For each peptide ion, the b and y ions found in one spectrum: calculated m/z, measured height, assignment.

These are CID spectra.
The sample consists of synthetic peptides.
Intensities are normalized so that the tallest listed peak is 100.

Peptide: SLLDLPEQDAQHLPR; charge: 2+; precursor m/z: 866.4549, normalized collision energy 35
BEGIN PEAKS
1. 272.1717=9 (y2)
2. 314.2074=1 (b3)
3. 385.2558=7 (y3)
4. 418.7223=1 (y7^2)
5. 429.2344=9 (b4)
6. 482.7516=1 (y8^2)
7. 522.3147=9 (y4)
8. 542.3184=6 (b5)
9. 547.2729=1 (y9^2)
10. 595.7993=32 (y10^2)
11. 639.3712=1 (b6)
12. 650.3733=7 (y5)
13. 652.3413=42 (y11^2)
14. 674.3306=1 (b12^2)
15. 709.8548=13 (y12^2)
16. 721.4104=14 (y6)
17. 766.3968=16 (y13^2)
18. 768.4138=8 (b7)
19. 779.3990=1 (b14^2)
20. 836.4373=10 (y7)
21. 896.4724=1 (b8)
22. 964.4959=12 (y8)
23. 1011.4993=2 (b9)
24. 1082.5364=2 (b10)
25. 1093.5385=4 (y9)
26. 1190.5913=100 (y10)
27. 1210.5950=3 (b11)
28. 1303.6753=5 (y11)
29. 1347.6539=7 (b12)
30. 1418.7023=4 (y12)
31. 1460.7380=18 (b13)
32. 1531.7864=1 (y13)
33. 1557.7908=2 (b14)
END PEAKS

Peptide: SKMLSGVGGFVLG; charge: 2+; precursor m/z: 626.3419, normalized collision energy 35
BEGIN PEAKS
1. 189.1234=11 (y2)
2. 216.1343=6 (b2)
3. 288.1918=4 (y3)
4. 347.1747=2 (b3)
5. 352.1940=1 (b7^2)
6. 409.2155=1 (b9^2)
7. 435.2602=3 (y4)
8. 460.2588=28 (b4)
9. 482.7497=3 (b10^2)
10. 492.2816=3 (y5)
11. 532.2839=18 (b11^2)
12. 547.2908=21 (b5)
13. 549.3031=37 (y6)
14. 588.8259=87 (b12^2)
15. 604.3123=25 (b6)
16. 648.3715=4 (y7)
17. 703.3807=100 (b7)
18. 705.3930=21 (y8)
19. 760.4022=8 (b8)
20. 792.4250=28 (y9)
21. 817.4236=6 (b9)
22. 905.5091=5 (y10)
23. 964.4921=22 (b10)
24. 1036.5496=9 (y11)
25. 1063.5604=95 (b11)
26. 1164.6445=1 (y12)
END PEAKS

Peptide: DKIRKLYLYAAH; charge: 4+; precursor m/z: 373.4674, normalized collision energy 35
BEGIN PEAKS
1. 114.0606=1 (y2^2)
2. 149.5791=2 (y3^2)
3. 156.0768=55 (y1)
4. 179.1103=1 (b3^2)
5. 214.4746=1 (b5^3)
6. 227.1139=20 (y2)
7. 244.1292=2 (b2)
8. 252.1693=1 (b6^3)
9. 257.1608=1 (b4^2)
10. 287.6528=3 (y5^2)
11. 298.1510=100 (y3)
12. 306.5237=5 (b7^3)
13. 321.2083=3 (b5^2)
14. 326.8517=1 (y8^3)
15. 344.2184=49 (b8^3)
16. 357.2133=5 (b3)
17. 369.1845=1 (y6^2)
18. 377.7503=8 (b6^2)
19. 398.5729=47 (b9^3)
20. 416.5801=26 (y10^3)
21. 425.7265=3 (y7^2)
22. 445.9310=6 (b11^3)
23. 459.2785=46 (y11^3)
24. 459.2820=46 (b7^2)
25. 461.2143=98 (y4)
26. 489.7740=1 (y8^2)
27. 513.3143=1 (b4)
28. 515.8240=47 (b8^2)
29. 567.8246=1 (y9^2)
30. 574.2984=6 (y5)
31. 597.3557=6 (b9^2)
32. 624.3666=1 (y10^2)
33. 632.8743=13 (b10^2)
34. 641.4093=1 (b5)
35. 668.3928=1 (b11^2)
36. 688.4141=1 (y11^2)
37. 737.3617=1 (y6)
38. 754.4934=1 (b6)
39. 850.4457=1 (y7)
40. 917.5567=1 (b7)
END PEAKS

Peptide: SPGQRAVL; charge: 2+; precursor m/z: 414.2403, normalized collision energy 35
BEGIN PEAKS
1. 132.1019=9 (y1)
2. 185.0921=10 (b2)
3. 231.1703=4 (y2)
4. 242.1135=4 (b3)
5. 263.6403=1 (b5^2)
6. 299.1588=9 (b6^2)
7. 302.2074=1 (y3)
8. 322.1979=5 (y6^2)
9. 348.6930=100 (b7^2)
10. 370.1721=4 (b4)
11. 370.7243=50 (y7^2)
12. 458.3085=6 (y4)
13. 526.2732=4 (b5)
14. 586.3671=7 (y5)
15. 597.3104=9 (b6)
16. 643.3886=27 (y6)
17. 696.3787=23 (b7)
18. 740.4413=1 (y7)
END PEAKS

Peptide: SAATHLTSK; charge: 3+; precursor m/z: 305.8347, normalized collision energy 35
BEGIN PEAKS
1. 117.5761=1 (y2^2)
2. 147.1128=1 (y1)
3. 159.0764=12 (b2)
4. 168.0999=1 (y3^2)
5. 224.6419=1 (y4^2)
6. 230.1135=1 (b3)
7. 234.1448=1 (y2)
8. 234.6137=1 (b5^2)
9. 291.1557=1 (b6^2)
10. 293.1714=4 (y5^2)
11. 331.1612=1 (b4)
12. 335.1925=1 (y3)
13. 341.6796=1 (b7^2)
14. 343.6952=5 (y6^2)
15. 379.2138=100 (y7^2)
16. 385.1956=1 (b8^2)
17. 414.7323=8 (y8^2)
18. 448.2766=1 (y4)
19. 468.2201=1 (b5)
20. 585.3355=1 (y5)
21. 686.3832=1 (y6)
END PEAKS

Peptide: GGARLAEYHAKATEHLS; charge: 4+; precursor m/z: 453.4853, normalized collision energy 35
BEGIN PEAKS
1. 171.5979=1 (b4^2)
2. 186.0873=1 (b3)
3. 219.1339=3 (y2)
4. 228.1399=1 (b5^2)
5. 243.1214=1 (y4^2)
6. 263.6584=3 (b6^2)
7. 293.6452=1 (y5^2)
8. 328.1797=2 (b7^2)
9. 329.1638=1 (y6^2)
10. 331.8419=3 (y9^3)
11. 342.1884=4 (b4)
12. 356.1928=1 (y3)
13. 385.5403=1 (b11^3)
14. 386.1964=26 (y10^3)
15. 393.2112=1 (y7^2)
16. 409.2194=3 (b12^3)
17. 409.7114=3 (b8^2)
18. 428.7298=5 (y8^2)
19. 429.2106=2 (y11^3)
20. 455.2725=1 (b5)
21. 478.2408=5 (b9^2)
22. 485.2354=1 (y4)
23. 485.9161=1 (b14^3)
24. 490.5843=1 (y13^3)
25. 497.2592=7 (y9^2)
26. 513.7594=3 (b10^2)
27. 526.3096=14 (b6)
28. 531.6025=100 (b15^3)
29. 542.6180=3 (y14^3)
30. 566.2971=22 (y15^3)
31. 569.2971=24 (b16^3)
32. 577.8069=4 (b11^2)
33. 578.7909=13 (y10^2)
34. 585.3042=5 (y16^3)
35. 586.2831=3 (y5)
36. 613.3254=1 (b12^2)
37. 643.3122=9 (y11^2)
38. 655.3522=17 (b7)
39. 657.3203=2 (y6)
40. 663.8493=1 (b13^2)
41. 678.8307=2 (y12^2)
42. 728.3706=1 (b14^2)
43. 735.3728=1 (y13^2)
44. 785.4152=1 (y7)
45. 796.9000=1 (b15^2)
46. 813.4233=1 (y14^2)
47. 818.4155=2 (b8)
48. 848.9419=1 (y15^2)
49. 856.4523=1 (y8)
50. 955.4744=1 (b9)
51. 993.5112=1 (y9)
52. 1026.5116=1 (b10)
END PEAKS

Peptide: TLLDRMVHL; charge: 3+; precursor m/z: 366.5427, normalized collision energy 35
BEGIN PEAKS
1. 132.1019=1 (y1)
2. 215.1390=10 (b2)
3. 250.1385=1 (y4^2)
4. 269.1608=1 (y2)
5. 300.1792=1 (b5^2)
6. 328.1891=2 (y5^2)
7. 328.2231=2 (b3)
8. 368.2292=1 (y3)
9. 385.7025=4 (y6^2)
10. 415.2336=1 (b7^2)
11. 442.2446=100 (y7^2)
12. 483.7631=1 (b8^2)
13. 498.7866=6 (y8^2)
14. 499.2697=4 (y4)
15. 599.3511=1 (b5)
16. 655.3708=1 (y5)
17. 730.3916=1 (b6)
18. 770.3978=1 (y6)
19. 829.4600=1 (b7)
END PEAKS

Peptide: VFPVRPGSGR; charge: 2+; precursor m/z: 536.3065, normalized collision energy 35
BEGIN PEAKS
1. 175.1190=6 (y1)
2. 232.1404=1 (y2)
3. 237.1270=1 (y5^2)
4. 247.1441=6 (b2)
5. 300.1868=1 (b5^2)
6. 315.1775=2 (y6^2)
7. 319.1725=2 (y3)
8. 344.1969=2 (b3)
9. 364.7117=2 (y7^2)
10. 376.1939=2 (y4)
11. 377.2239=1 (b7^2)
12. 413.2381=100 (y8^2)
13. 420.7400=1 (b8^2)
14. 443.2653=1 (b4)
15. 449.2507=1 (b9^2)
16. 473.2467=49 (y5)
17. 486.7723=22 (y9^2)
18. 599.3664=16 (b5)
19. 629.3478=2 (y6)
20. 696.4191=1 (b6)
21. 728.4162=2 (y7)
22. 753.4406=2 (b7)
23. 825.4689=17 (y8)
24. 840.4727=1 (b8)
25. 897.4941=9 (b9)
26. 972.5374=1 (y9)
END PEAKS

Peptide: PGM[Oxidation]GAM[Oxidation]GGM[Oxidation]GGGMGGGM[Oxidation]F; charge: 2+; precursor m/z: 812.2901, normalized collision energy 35
BEGIN PEAKS
1. 302.1169=4 (b3)
2. 313.1216=6 (y2)
3. 359.1384=3 (b4)
4. 370.1431=5 (y3)
5. 427.1646=8 (y4)
6. 430.1755=11 (b5)
7. 484.1860=36 (y5)
8. 577.2109=30 (b6)
9. 615.2265=15 (y6)
10. 634.2324=8 (b7)
11. 672.2480=26 (y7)
12. 691.2538=8 (b8)
13. 786.2909=44 (y9)
14. 838.2892=38 (b9)
15. 895.3107=12 (b10)
16. 933.3263=8 (y10)
17. 952.3322=19 (b11)
18. 990.3478=9 (y11)
19. 1009.3536=18 (b12)
20. 1047.3693=43 (y12)
21. 1140.3940=100 (b13)
22. 1194.4047=20 (y13)
23. 1197.4155=27 (b14)
24. 1254.4370=20 (b15)
25. 1265.4418=3 (y14)
26. 1311.4585=14 (b16)
27. 1322.4633=5 (y15)
28. 1458.4939=1 (b17)
29. 1469.4987=1 (y16)
END PEAKS

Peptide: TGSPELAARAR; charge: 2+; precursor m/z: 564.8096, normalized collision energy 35
BEGIN PEAKS
1. 159.0764=1 (b2)
2. 175.1190=13 (y1)
3. 246.1084=32 (b3)
4. 246.1561=32 (y2)
5. 272.6693=1 (y5^2)
6. 329.2114=59 (y6^2)
7. 343.1612=6 (b4)
8. 393.7327=6 (y7^2)
9. 402.2572=4 (y3)
10. 442.2352=100 (b9^2)
11. 442.2591=100 (y8^2)
12. 472.2038=18 (b5)
13. 473.2943=16 (y4)
14. 477.7538=1 (b10^2)
15. 485.7751=43 (y9^2)
16. 514.2858=14 (y10^2)
17. 544.3314=23 (y5)
18. 585.2878=2 (b6)
19. 656.3250=1 (b7)
20. 657.4155=22 (y6)
21. 727.3621=10 (b8)
22. 786.4581=5 (y7)
23. 883.4632=38 (b9)
24. 883.5108=38 (y8)
25. 954.5003=28 (b10)
26. 970.5428=1 (y9)
END PEAKS